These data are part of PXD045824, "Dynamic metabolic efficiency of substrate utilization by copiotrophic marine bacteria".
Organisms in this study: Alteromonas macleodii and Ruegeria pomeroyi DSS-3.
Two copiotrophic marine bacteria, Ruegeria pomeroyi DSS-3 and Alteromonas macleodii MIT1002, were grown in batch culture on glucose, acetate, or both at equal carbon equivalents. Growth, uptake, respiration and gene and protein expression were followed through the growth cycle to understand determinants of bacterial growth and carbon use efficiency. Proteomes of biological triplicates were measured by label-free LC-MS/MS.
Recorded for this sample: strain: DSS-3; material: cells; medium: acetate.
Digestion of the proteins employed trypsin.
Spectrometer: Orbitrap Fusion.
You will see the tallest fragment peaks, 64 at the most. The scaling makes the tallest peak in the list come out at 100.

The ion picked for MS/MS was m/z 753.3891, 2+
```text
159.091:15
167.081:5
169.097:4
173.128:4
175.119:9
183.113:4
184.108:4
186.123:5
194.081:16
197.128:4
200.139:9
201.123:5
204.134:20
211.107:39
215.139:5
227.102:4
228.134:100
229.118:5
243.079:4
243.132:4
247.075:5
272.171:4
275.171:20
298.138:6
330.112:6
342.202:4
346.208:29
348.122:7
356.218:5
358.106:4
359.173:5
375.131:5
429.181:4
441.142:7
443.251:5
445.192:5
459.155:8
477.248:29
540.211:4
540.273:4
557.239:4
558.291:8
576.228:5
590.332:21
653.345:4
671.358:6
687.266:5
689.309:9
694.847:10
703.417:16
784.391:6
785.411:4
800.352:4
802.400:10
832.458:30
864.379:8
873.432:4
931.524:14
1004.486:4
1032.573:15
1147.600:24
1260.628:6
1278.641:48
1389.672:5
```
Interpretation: VQMDTVELLMAAGK
Assignment confidence: very strong
Mods: none; Elemental formula: C64H112N16O21S2; Error: +0.5 ppm; Intensity explained: 74%; Backbone bonds with an ion: 11 of 13; Protein: Phasin, PhaP (phaP, Q5LTW7); Protein positions: 107-120; Protein's organism: Ruegeria pomeroyi; Neutral mass: 1504.764 Da; Residues whose order the peaks leave open: V1-Q2, G13-K14
Ion assignments: 173.13: int(TV-CO); 183.11: int(TV-H2O); 186.12: y2-H2O; 200.14: a2; 201.12: int(TV); 204.13: y2; 211.11: b2-NH3; 215.14: int(EL-CO); 228.13: b2; 229.12: int(VE); 243.13: int(EL); 247.08: int(MD); 275.17: y3; 330.11: int(MDT-H2O); 342.20: int(VEL); 346.21: y4; 348.12: int(MDT); 356.22: int(ELL); 359.17: b3; 375.13: int(QMD); 443.25: int(TVEL); 445.19: int(DTVE); 477.25: y5; 557.24: b5-H2O; 590.33: y6; 694.85: y13-H2O^2; 703.42: y7; 832.46: y8; 931.52: y9; 1032.57: y10; 1147.60: y11; 1260.63: y12-H2O; 1278.64: y12; 1389.67: y13-NH3